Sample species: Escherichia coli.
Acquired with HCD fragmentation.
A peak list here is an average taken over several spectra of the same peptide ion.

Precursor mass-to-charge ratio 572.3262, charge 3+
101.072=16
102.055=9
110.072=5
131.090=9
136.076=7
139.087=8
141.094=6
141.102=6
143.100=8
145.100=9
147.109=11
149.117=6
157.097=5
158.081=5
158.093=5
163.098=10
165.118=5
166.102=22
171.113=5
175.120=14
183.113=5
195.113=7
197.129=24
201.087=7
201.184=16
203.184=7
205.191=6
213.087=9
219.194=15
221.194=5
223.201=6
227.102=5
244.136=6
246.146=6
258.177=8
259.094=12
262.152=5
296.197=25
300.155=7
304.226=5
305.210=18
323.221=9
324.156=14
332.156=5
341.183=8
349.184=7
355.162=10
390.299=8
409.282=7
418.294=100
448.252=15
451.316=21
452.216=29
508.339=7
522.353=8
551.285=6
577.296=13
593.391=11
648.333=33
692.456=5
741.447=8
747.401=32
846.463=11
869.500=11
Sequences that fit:
1. (itraq8)-LPPEQVVAEVSSR - very strong
PTMs: an iTRAQ 8-plex tag on the N-terminus
Elemental formula: C68[13C]7H127N20[15N]O24
Intensity explained: 50%
From protein: Tol-Pal system protein TolR (tolR, P0ABV6)
Protein's organism: Escherichia coli
Fragment annotation: imm(Q) 101.072, imm(E) 102.055, y1-NH3 158.093, y1 175.120, y2 262.152, int VAE 300.155, intact tag 305.210, int PPE 324.156, y3-NH3 332.156, y3 349.184, int PEQ 355.162, a1 390.299, b1 418.294, y4 448.252, int PPEQ 452.216, int PPEQV 551.285, y5 577.296, y6 648.333, b4 741.447, y7 747.401, y8 846.463, b5 869.500